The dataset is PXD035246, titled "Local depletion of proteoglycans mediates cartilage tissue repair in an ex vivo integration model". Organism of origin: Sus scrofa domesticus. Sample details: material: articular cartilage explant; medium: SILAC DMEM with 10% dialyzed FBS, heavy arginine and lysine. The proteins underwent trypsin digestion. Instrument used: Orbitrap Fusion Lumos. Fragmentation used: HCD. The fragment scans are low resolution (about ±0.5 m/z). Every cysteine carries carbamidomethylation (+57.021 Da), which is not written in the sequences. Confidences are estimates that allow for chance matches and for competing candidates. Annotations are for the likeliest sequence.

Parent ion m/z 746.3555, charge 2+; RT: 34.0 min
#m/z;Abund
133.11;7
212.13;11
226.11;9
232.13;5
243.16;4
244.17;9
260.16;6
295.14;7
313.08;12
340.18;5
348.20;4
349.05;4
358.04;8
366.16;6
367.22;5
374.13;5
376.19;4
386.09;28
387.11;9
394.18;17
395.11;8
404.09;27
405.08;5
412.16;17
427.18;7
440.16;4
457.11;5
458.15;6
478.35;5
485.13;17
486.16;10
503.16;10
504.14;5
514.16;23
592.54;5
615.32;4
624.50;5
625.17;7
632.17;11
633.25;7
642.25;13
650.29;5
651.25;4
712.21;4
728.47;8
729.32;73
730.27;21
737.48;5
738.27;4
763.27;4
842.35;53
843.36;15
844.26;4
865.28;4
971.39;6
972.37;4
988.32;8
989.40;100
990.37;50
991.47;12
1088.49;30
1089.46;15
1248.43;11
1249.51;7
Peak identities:
  989.40 y9
  729.32 y7
  842.35 y8
  990.37 y9 isotope
  1088.49 y10
  386.09 b3-H2O
  404.09 b3
  514.16 y5
  730.27 y7 isotope
  485.13 b4-H2O
  1089.46 y10 isotope
  843.36 y8 isotope
  642.25 y6
  1248.43 y11
  632.17 b5-H2O
  212.13 y2
  503.16 b4
  244.17 b2
  226.11 b2-H2O
  1249.51 y11 isotope
  427.18 y4
  971.39 y9-H2O
  405.08 b3 isotope
  650.29 b5
  340.18 y3
  712.21 y7-NH3
  376.19 a3
  763.27 b6
Top hit: ENCVFLSQSSQGK[Label:13C(6)15N(2)] (near certain)
PTMs: a heavy SILAC label on K13 | Elemental formula: C55[13C]6H98N16[15N]2O23S | Theoretical neutral mass: 1490.6915 Da | Mass error: +3.3 ppm | Matched intensity: 71% | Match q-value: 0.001 | Precursor neutral mass: 1490.696 Da